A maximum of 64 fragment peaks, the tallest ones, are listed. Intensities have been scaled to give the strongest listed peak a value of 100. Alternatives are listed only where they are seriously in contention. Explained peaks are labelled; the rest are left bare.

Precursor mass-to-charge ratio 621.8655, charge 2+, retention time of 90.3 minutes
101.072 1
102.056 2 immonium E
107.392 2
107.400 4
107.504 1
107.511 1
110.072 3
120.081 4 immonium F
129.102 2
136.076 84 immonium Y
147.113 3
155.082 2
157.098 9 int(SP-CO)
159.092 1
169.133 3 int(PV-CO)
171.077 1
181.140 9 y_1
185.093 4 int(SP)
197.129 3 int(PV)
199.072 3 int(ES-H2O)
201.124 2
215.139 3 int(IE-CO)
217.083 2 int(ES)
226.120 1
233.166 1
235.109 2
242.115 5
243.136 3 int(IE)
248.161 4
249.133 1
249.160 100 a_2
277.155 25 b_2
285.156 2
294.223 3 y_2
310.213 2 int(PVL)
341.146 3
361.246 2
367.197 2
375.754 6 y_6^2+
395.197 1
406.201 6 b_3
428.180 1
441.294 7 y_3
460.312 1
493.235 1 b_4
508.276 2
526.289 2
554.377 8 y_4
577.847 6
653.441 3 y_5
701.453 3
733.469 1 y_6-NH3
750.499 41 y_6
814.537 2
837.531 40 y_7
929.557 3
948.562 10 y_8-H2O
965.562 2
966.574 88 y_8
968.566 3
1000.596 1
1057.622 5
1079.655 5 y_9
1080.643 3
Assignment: YIESPVLFLR(+6)
Confidence: confident, 99%
Chemical formula: C54[13C]6H93N13O15; Calculated monoisotopic mass: 1241.7115 Da; Mass error: +3.9 ppm; Matched intensity: 85%; Bond coverage: 9 of 9; Protein's organism: Homo sapiens; Measured neutral mass: 1241.716 Da; Stretches of unproven order: none

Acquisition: Taxon: Homo sapiens. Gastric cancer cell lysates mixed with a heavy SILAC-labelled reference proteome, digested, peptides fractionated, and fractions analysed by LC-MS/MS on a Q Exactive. The sample: strain: SNU-16; material: cells; health: stomach cancer; fraction: fraction 6. The proteins were cleaved with trypsin. These are HCD spectra acquired on Q Exactive.